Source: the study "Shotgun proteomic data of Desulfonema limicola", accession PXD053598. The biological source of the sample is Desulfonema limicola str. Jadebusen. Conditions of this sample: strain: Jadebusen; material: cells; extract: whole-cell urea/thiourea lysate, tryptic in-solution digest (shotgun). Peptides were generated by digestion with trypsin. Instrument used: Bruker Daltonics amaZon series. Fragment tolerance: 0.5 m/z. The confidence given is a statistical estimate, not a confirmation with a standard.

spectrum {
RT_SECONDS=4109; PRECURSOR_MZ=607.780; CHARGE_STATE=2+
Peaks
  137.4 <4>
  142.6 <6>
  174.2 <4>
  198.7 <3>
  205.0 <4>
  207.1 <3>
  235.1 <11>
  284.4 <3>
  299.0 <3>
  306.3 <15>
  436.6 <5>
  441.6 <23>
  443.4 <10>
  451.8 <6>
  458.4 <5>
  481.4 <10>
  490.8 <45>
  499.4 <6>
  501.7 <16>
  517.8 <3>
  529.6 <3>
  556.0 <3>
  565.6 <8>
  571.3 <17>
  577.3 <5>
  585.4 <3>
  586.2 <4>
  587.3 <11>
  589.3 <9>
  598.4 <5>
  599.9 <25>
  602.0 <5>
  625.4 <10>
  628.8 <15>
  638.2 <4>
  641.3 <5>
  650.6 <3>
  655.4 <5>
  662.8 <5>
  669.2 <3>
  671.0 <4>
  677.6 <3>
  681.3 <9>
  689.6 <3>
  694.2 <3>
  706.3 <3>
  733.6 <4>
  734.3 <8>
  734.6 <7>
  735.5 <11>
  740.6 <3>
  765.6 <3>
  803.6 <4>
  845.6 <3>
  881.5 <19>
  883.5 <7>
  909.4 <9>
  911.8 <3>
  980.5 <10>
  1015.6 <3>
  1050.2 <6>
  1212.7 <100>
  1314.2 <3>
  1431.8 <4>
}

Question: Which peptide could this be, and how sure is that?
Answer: AYVFYQHMR, probability 99%

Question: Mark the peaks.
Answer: y3 at 443.4, y4 at 571.3, y5 at 734.3, y6 at 881.5, y6²⁺ at 441.6, y7 at 980.5, y7²⁺ at 490.8, b2 at 235.1, b4 at 481.4, b7 at 909.4, a2 at 207.1, y2 or a3 at 306.3

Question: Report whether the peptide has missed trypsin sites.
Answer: No, none.